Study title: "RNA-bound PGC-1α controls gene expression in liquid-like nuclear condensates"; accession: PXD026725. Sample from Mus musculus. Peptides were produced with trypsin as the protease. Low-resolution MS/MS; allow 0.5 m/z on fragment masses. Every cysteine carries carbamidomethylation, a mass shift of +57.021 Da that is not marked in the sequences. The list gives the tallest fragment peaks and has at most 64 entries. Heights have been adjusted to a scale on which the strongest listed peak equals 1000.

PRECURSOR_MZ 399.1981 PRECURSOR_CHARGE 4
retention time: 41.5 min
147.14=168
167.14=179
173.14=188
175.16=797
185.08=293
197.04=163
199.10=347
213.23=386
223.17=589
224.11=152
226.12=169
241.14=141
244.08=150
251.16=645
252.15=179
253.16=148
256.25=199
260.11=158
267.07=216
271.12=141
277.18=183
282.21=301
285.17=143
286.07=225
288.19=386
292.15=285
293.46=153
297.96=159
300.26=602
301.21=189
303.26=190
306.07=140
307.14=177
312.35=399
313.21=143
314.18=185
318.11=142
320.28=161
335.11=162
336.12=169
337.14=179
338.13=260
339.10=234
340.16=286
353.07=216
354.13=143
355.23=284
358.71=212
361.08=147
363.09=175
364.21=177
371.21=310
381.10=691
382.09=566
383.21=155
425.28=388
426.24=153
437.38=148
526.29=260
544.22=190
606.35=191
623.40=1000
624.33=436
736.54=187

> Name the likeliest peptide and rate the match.
1. M[Oxidation]EEDSIHLPTHLR [high, 99%]

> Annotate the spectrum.
175.16 y1, 213.23 y3++, 277.18 b2, 288.19 y2, 312.35 y5++, 361.08 b6++, 425.28 y3, 426.24 y3 M+1, 437.38 y7++, 526.29 y4, 606.35 y5-NH3, 623.40 y5, 624.33 y5 M+1, 736.54 y6